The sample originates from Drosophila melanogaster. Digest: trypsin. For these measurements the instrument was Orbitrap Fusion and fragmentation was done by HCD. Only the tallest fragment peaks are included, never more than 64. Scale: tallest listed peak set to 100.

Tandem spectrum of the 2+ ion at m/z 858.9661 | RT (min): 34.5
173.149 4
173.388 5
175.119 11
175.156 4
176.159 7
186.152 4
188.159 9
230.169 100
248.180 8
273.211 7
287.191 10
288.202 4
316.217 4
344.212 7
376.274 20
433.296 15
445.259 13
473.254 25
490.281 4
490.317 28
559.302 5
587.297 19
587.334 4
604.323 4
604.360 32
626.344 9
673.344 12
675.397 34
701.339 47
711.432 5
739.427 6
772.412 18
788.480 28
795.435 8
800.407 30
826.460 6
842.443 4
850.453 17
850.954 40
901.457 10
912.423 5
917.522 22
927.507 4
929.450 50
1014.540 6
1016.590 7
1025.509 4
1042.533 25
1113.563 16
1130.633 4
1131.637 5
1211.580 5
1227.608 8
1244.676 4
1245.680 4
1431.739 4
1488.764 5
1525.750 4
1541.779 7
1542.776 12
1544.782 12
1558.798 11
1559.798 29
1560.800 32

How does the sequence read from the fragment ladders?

The uncharged mass of the precursor at m/z 858.9661 (2+) is 1715.918 Da.

For the y series, read from the C-terminus and start from water plus a proton (19.018):
y1 376.274: +357.256 = K(+229.16)
y2 433.296: +57.022 = G
y3 490.317: +57.021 = G
y4 604.360: +114.043 = N
y5 675.397: +71.037 = A
y6 788.480: +113.083 = L/I
y7 917.522: +129.042 = E
y8 1016.590: +99.068 = V
y9 1130.633: +114.043 = N
y10 1244.676: +114.043 = N
End of the y ladder to MH+: 472.25 = a gap, perhaps D + Q, or E + N, or G + W, after taking off the terminal +229.16

b fragments, read from the N-terminus, starting with one proton (1.007):
b1 287.191: +286.184 = G with the terminal +229.16
b2 344.212: +57.021 = G
b3 473.254: +129.042 = E
b4 587.297: +114.043 = N
b5 701.339: +114.042 = N
b6 800.407: +99.068 = V
b7 929.450: +129.043 = E
b8 1042.533: +113.083 = L/I
b9 1113.563: +71.030 = A
b10 1227.608: +114.045 = N
Difference between MH+ less water and the last b ion: 471.31 = a gap, perhaps K(+229.16) + N

The peptide matched here is [TMT6plex]-GGENNVELANGGK[TMT6plex]; its mass is calculated as 1715.921 Da. The mass differences alone cannot distinguish L from I.

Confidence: confident, 99%
Identified fragments: 230.169 whole tag, 287.191 b1, 316.217 a2, 344.212 b2, 376.274 y1, 433.296 y2, 445.259 a3, 473.254 b3, 490.317 y3, 559.302 a4, 587.297 b4, 587.334 y4-NH3, 604.360 y4, 673.344 a5, 675.397 y5, 701.339 b5, 772.412 a6, 788.480 y6, 800.407 b6, 850.453 precursor-NH3²⁺, 901.457 a7, 912.423 b7-NH3, 917.522 y7, 929.450 b7, 1014.540 a8, 1016.590 y8, 1025.509 b8-NH3, 1042.533 b8, 1113.563 b9, 1130.633 y9, 1131.637 y9 isotope, 1227.608 b10, 1244.676 y10, 1245.680 y10 isotope